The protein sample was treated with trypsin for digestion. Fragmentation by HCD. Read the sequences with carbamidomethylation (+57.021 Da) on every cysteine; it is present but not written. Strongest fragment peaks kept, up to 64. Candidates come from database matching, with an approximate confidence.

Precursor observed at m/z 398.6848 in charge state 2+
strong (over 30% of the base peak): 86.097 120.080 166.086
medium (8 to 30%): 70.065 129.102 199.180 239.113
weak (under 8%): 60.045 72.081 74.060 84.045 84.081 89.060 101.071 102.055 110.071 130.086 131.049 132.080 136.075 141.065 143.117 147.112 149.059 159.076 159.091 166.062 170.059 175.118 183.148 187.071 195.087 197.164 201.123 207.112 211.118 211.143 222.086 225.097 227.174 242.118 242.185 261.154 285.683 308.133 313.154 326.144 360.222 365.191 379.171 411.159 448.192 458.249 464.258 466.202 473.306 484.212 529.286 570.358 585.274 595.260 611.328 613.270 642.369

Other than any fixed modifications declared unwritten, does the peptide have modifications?
None to report.

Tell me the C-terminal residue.
The residue is phenylalanine (F).

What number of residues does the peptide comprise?
Residue count: 7.

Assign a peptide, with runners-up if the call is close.
#1 THSASFF 0.90

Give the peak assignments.
166.086 y(1) | 313.154 y(2) | 239.113 b(2) | 326.144 b(3) | 484.212 b(5) | 308.133 b(3)-18 | 379.171 b(4)-18 | 466.202 b(5)-18 | 613.270 b(6)-18 | 74.060 a(1) | 211.118 a(2) | 141.065 internal SA-18 | 159.076 internal SA | 225.097 internal HS | 60.045 Imm-S | 110.071 Imm-H | 120.080 Imm-F

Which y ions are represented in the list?
y1 and y2.

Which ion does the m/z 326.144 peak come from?
The ion observed at m/z 326.144 is b(3). It represents the first 3 residues (THS), charge 1+.

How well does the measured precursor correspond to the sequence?
The deviation from the calculated m/z of 398.6849 is -0.1 ppm.

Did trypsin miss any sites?
Zero.